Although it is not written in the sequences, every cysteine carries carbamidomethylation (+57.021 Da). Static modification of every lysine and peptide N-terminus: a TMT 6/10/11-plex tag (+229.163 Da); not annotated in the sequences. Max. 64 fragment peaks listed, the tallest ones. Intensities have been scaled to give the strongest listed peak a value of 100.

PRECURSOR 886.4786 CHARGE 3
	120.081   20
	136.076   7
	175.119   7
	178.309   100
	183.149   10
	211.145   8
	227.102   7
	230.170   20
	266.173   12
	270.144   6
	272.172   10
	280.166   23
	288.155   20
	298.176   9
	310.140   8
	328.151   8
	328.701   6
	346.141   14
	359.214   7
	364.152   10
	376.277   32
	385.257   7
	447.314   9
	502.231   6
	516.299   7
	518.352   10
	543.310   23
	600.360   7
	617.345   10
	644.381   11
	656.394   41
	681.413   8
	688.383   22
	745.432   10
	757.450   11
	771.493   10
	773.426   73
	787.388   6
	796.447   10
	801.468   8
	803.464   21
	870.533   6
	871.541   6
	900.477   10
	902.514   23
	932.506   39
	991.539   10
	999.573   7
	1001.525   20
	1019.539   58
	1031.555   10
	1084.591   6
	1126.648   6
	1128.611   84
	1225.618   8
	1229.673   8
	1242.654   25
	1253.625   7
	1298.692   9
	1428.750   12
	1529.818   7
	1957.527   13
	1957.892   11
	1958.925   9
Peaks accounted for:
- 120.081: immonium F
- 175.119: y1
- 183.149: PI-CO internal
- 211.145: PI internal
- 227.102: PE internal
- 230.170: intact tag
- 272.172: y2
- 280.166: SPI-H2O internal
- 298.176: SPI internal
- 310.140: PET-H2O internal
- 328.151: PET internal
- 346.141: FES-H2O internal
- 364.152: FES internal
- 385.257: y3
- 516.299: y4
- 543.310: b3
- 617.345: y5
- 656.394: b4
- 688.383: y6
- 801.468: y7
- 803.464: b5
- 902.514: y8
- 932.506: b6
- 991.539: a7
- 1001.525: y18²⁺
- 1019.539: b7
- 1031.555: y9
- 1128.611: y10
- 1225.618: y11-NH3
- 1229.673: b9
- 1242.654: y11
- 1298.692: b10-H2O
- 1428.750: y13
- 1529.818: b12
Suggested sequence: GQQIFESPISVNPETIATMLPR, 99%
Modified residues: only the fixed ones
Elemental formula: C115[13C]4H194N29[15N]O36S
Precursor mass error: +1.6 ppm
Backbone bonds with an ion: 17 of 21
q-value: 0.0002

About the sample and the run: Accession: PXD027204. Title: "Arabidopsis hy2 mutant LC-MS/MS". The material is from Arabidopsis thaliana. Sample conditions: strain: Col-4; material: seedlings; genotype: wild type; medium: half-strength Murashige and Skoog, 1% sucrose, agar; fraction: 5. Protein digestion was performed with trypsin. Acquisition: HCD on Orbitrap Fusion Lumos.